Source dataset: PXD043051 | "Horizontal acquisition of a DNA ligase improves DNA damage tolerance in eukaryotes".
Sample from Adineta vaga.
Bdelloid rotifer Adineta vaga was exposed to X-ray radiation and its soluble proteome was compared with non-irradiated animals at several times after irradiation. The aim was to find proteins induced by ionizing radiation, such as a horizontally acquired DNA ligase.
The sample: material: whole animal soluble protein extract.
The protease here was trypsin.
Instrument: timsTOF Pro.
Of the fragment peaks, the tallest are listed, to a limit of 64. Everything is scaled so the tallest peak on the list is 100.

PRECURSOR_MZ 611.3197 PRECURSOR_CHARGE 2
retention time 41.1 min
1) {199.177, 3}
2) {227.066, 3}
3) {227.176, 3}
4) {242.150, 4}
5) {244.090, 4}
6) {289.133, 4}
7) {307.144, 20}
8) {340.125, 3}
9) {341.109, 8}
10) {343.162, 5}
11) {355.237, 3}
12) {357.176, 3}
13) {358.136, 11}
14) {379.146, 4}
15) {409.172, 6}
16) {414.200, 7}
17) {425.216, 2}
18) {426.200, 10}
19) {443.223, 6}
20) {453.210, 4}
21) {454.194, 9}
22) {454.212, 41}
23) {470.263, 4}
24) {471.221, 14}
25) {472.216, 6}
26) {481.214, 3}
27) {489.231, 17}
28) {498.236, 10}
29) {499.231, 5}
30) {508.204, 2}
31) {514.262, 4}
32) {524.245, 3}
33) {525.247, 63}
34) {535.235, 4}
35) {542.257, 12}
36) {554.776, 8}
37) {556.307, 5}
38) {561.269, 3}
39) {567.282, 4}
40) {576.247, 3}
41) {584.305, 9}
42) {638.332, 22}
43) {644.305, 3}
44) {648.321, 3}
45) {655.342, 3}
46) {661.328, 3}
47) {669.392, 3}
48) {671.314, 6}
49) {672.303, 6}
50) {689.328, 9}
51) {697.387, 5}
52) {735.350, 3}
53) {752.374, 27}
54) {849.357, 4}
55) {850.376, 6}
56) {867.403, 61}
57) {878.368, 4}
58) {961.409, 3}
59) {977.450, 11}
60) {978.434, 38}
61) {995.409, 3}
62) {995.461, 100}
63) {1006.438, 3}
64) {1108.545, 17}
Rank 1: IIQDNIAFC(cam)K, probability 99%
Chemical formula: C54H88N14O16S | Calculated monoisotopic mass: 1220.6223 Da | Mass error: +2.0 ppm | Explained intensity: 78% | Cleavages seen: 8 of 9 | Residues whose order the peaks leave open: C9-K10
Marked peaks:
* 199.177 = a2
* 227.176 = b2
* 242.150 = int(IQ)
* 289.133 = y2-H2O
* 307.144 = y2
* 343.162 = int(DNI)
* 355.237 = b3
* 357.176 = int(IQD)
* 358.136 = int(QDN)
* 379.146 = int(AFC(cam))
* 414.200 = int(DNIA)
* 454.212 = y3
* 470.263 = b4
* 471.221 = int(IQDN)
* 489.231 = y8-H2O 2+
* 498.236 = y8 2+
* 525.247 = y4
* 554.776 = y9 2+
* 556.307 = a5
* 567.282 = b5-NH3
* 584.305 = b5
* 638.332 = y5
* 669.392 = a6
* 697.387 = b6
* 735.350 = y6-NH3
* 752.374 = y6
* 850.376 = y7-NH3
* 867.403 = y7
* 977.450 = y8-H2O
* 978.434 = y8-NH3
* 995.461 = y8
* 1108.545 = y9